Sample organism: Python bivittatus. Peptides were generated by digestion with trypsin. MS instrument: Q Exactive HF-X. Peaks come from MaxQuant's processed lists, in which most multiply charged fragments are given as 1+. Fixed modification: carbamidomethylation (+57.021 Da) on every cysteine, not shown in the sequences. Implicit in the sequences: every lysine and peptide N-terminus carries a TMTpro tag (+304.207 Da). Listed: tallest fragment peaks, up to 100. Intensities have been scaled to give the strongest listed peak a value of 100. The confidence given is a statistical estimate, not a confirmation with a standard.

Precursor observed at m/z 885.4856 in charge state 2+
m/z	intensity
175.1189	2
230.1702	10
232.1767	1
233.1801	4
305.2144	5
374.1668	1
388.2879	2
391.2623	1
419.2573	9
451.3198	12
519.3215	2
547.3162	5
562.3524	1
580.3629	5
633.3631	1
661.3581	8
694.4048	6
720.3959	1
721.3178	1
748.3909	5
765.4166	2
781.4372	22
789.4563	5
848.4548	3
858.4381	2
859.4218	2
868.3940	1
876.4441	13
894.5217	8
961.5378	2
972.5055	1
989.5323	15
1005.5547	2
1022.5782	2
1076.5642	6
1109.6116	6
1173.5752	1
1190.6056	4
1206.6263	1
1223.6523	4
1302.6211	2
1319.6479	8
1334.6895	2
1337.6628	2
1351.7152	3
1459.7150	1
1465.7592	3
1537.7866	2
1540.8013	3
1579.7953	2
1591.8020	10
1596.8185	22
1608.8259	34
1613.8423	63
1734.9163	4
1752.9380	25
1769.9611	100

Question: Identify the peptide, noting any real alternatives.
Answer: {"NQNSQISNEK": 0.99}

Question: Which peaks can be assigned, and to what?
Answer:
305.21,intact tag
391.26,a1
419.26,b1
451.32,y1
519.32,a2
547.32,b2
562.35,y2-H2O
580.36,y2
633.36,a3
661.36,b3
694.40,y3
720.40,a4
748.39,b4
781.44,y4
848.45,a5
858.44,b5-H2O
859.42,b5-NH3
876.44,b5
894.52,y5
961.54,a6
972.51,b6-NH3
989.53,b6
1005.55,y6-NH3
1022.58,y6
1076.56,b7
1109.61,y7
1173.58,b8-NH3
1190.61,b8
1206.63,y8-NH3
1223.65,y8
1302.62,b9-NH3
1319.65,b9
1334.69,y9-NH3
1351.72,y9
1769.96,precursor

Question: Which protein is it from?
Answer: Rho-associated protein kinase 2-like (LOC103067213, A0A9F2WJF1), residues 67 to 76.

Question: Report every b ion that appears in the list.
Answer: b1, b2, b3, b4, b5, b6, b7, b8 and b9.

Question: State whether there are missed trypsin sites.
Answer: Count: 0.

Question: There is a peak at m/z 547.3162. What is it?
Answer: The ion b2 gives the peak at m/z 547.3162; it corresponds to the first 2 residues (NQ), charge 1+.